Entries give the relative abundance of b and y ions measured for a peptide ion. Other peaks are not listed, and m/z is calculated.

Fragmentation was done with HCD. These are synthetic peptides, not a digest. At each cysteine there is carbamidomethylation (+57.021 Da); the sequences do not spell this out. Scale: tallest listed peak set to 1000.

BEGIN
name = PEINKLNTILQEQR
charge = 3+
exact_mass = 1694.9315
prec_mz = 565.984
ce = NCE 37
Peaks
175.119  161 [y1]
227.103  499 [b2]
303.178  298 [y2]
337.185  20 [y5²⁺]
340.187  91 [b3]
405.229  36 [b7²⁺]
432.220  180 [y3]
454.230  104 [b4]
455.753  30 [b8²⁺]
512.295  14 [b9²⁺]
560.279  483 [y4]
582.325  88 [b5]
621.862  63 [y10²⁺]
673.363  1000 [y5]
678.883  31 [y11²⁺]
695.409  68 [b6]
735.425  35 [y12²⁺]
786.447  226 [y6]
799.947  21 [y13²⁺]
809.452  34 [b7]
887.495  180 [y7]
910.499  53 [b8]
1001.537  331 [y8]
1114.621  163 [y9]
1242.716  19 [y10]
1356.759  17 [y11]
END

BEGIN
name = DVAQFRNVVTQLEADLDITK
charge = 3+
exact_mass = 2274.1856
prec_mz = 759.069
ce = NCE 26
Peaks
147.113  46 [y1]
215.103  235 [b2]
248.160  138 [y2]
286.140  86 [b3]
361.245  79 [y3]
414.198  51 [b4]
416.209  73 [b7²⁺]
465.743  437 [b8²⁺]
476.271  135 [y4]
509.277  52 [y9²⁺]
515.277  236 [b9²⁺]
561.267  26 [b5]
565.801  214 [b10²⁺]
573.306  49 [y10²⁺]
589.356  151 [y5]
623.830  98 [y11²⁺]
629.831  166 [b11²⁺]
686.373  241 [b12²⁺]
704.383  260 [y6]
717.368  63 [b6]
750.894  46 [b13²⁺]
775.420  566 [y7]
786.412  6 [b14²⁺]
831.411  138 [b7]
843.926  27 [b15²⁺]
857.970  56 [y15²⁺]
900.468  6 [b16²⁺]
904.462  1000 [y8]
930.479  446 [b8]
931.505  330 [y16²⁺]
957.981  8 [b17²⁺]
995.534  80 [y17²⁺]
1014.523  7 [b18²⁺]
1017.546  552 [y9]
1029.548  557 [b9]
1031.052  152 [y18²⁺]
1130.595  172 [b10]
1145.605  138 [y10]
1246.652  295 [y11]
1258.654  147 [b11]
1345.721  31 [y12]
1371.738  23 [b12]
END

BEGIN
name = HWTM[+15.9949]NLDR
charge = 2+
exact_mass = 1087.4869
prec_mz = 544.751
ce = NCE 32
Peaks
175.119  968 [y1]
290.146  103 [y2]
324.146  551 [b2]
403.230  109 [y3]
425.193  21 [b3]
476.221  72 [y7²⁺]
517.273  229 [y4]
664.308  58 [y5]
686.271  53 [b5]
765.356  388 [y6]
914.383  77 [b7]
951.435  1000 [y7]
END